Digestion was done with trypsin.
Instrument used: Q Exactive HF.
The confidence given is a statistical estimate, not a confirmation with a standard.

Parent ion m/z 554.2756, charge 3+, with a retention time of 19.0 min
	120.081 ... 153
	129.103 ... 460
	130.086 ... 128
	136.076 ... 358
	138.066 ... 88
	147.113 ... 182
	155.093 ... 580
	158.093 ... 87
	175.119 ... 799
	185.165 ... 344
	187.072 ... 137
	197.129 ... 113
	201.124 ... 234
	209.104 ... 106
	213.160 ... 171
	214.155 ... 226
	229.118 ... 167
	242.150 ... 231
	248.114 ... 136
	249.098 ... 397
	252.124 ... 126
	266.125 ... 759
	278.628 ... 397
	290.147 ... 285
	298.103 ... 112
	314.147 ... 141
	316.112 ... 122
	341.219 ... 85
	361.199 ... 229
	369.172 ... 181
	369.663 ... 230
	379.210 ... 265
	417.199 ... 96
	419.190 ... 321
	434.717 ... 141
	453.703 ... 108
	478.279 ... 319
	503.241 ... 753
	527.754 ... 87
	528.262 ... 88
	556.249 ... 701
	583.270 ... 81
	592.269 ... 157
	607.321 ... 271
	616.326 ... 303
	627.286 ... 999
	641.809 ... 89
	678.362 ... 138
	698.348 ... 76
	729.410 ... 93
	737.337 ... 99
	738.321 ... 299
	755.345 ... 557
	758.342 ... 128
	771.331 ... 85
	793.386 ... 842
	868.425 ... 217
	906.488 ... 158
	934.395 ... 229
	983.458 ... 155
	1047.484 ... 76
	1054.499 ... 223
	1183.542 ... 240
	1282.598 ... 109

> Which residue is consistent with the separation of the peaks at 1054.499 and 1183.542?
The interval measures 129.043 and matches glutamate (E), residue mass 129.043.

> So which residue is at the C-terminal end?
The residue is arginine (R).

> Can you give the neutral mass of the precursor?
It is 1659.805 Da, since (m/z − 1.00728) × 3 gives that value.

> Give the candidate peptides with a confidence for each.
- HQLVEADIQAHEDR - 99%

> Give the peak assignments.
175.12: y1 | 290.15: y2 | 419.19: y3 | 556.25: y4 | 278.63: y4++ | 627.29: y5 | 314.15: y5++ | 755.35: y6 | 868.43: y7 | 434.72: y7++ | 983.46: y8 | 1054.50: y9 | 527.75: y9++ | 1183.54: y10 | 592.27: y10++ | 1282.60: y11 | 641.81: y11++ | 698.35: y12++ | 266.13: b2 | 379.21: b3 | 478.28: b4 | 607.32: b5 | 678.36: b6 | 793.39: b7 | 158.09: y1-NH3 | 737.34: y6-H2O | 738.32: y6-NH3 | 369.17: y6-H2O++ | 369.66: y6-NH3++ | 583.27: y10-H2O++ | 248.11: b2-H2O | 249.10: b2-NH3 | 361.20: b3-H2O | 185.17: int(LV-CO) | 187.07: int(AD) | 201.12: int(VE-CO) | 209.10: int(AH) | 213.16: int(LV) | 214.16: int(QL-CO) | 229.12: int(VE) | 242.15: int(QL) | 298.10: int(EAD-H2O) | 316.11: int(EAD) | 341.22: int(QLV)

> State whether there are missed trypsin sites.
Missed sites: 0.

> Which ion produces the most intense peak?
The peak at m/z 627.286 comes from y5, that is, the last 5 residues (AHEDR), charge 1+.

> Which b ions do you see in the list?
b2, b3, b4, b5, b6 and b7.

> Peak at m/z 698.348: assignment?
The peak at m/z 698.348 is assigned to y12++, which represents the last 12 residues (LVEADIQAHEDR), charge 2+.